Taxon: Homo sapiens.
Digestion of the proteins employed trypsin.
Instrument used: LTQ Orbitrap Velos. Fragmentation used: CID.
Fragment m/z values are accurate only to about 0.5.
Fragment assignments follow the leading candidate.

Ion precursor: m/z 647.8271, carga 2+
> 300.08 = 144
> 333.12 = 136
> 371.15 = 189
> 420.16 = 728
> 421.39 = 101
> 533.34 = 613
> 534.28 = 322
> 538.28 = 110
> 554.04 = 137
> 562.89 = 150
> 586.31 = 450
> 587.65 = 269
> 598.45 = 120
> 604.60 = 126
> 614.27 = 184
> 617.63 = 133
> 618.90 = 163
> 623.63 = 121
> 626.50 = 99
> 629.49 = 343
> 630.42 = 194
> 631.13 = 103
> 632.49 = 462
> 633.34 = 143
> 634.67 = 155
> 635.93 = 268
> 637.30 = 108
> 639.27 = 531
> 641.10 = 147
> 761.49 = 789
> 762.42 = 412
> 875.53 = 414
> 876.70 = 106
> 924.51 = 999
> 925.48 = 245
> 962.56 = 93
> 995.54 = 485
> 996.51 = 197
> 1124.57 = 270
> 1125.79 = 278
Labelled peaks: 924.51 = y8 | 761.49 = y7 | 420.16 = y4 | 533.34 = y5 | 639.27 = precursor-H2O++ | 995.54 = y9 | 632.49 = y6 | 875.53 = b8 | 1124.57 = y10 | 925.48 = y8 13C | 996.51 = y9 13C | 371.15 = b4 | 562.89 = y10++ | 300.08 = b3 | 633.34 = y6 13C | 333.12 = y3 | 598.45 = y11++ | 876.70 = b8 13C | 962.56 = b9
Candidates, best first: {"VAEAYEVLSDAK": "99%"}
PTMs: none
Error: -4.3 ppm
Bond coverage: 9 of 11